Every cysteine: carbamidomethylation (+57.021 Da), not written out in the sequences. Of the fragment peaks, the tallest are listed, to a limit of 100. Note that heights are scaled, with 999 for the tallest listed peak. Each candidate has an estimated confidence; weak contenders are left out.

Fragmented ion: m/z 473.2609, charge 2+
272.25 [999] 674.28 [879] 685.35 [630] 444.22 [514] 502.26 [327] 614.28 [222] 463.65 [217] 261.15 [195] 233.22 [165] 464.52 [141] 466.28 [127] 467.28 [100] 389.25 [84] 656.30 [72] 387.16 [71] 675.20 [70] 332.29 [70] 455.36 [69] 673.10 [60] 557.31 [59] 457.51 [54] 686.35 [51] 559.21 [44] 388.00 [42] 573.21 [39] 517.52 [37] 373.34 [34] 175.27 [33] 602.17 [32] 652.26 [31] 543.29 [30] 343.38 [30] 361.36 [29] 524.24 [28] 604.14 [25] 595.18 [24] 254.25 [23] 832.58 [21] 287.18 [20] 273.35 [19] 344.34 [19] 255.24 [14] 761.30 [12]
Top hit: IFAGIGDPR - near certain, 99%
Elemental formula: C43H68N12O12
Calculated monoisotopic mass: 944.5080 Da
Explained intensity: 78%
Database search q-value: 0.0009
Protein: Phycocyanobilin lyase subunit beta (cpcF, P31968)
Residues: 86-94
Residues whose order the peaks leave open: I1-F2, P8-R9
Annotated peaks:
- y2, 272.25
- b7, 674.28
- y7, 685.35
- y4, 444.22
- b5, 502.26
- y6, 614.28
- b2, 261.15
- a2, 233.22
- b4, 389.25
- b7-H2O, 656.30
- y3, 387.16
- b7 M+1, 675.20
- b3, 332.29
- y5, 557.31
- y7 M+1, 686.35
- b6, 559.21
- y2-H2O, 254.25

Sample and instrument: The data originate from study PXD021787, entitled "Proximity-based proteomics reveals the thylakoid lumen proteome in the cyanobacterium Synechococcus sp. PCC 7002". Species listed for the study: Synechococcus sp. and Picosynechococcus sp. PCC 7002. Conditions of this sample: strain: PCC 7002; material: cells; medium: A+ medium, 37 °C, continuous light; treatment: biotin-phenol 2.5 mM 30 min then H2O2 10 mM 1 min (APEX2 labelling); extract: streptavidin enrichment of biotinylated proteins, on-bead trypsin digest. The protease used was trypsin. Instrument: Q Exactive HF-X. Fragment masses are of low resolution, good to about 0.5 m/z.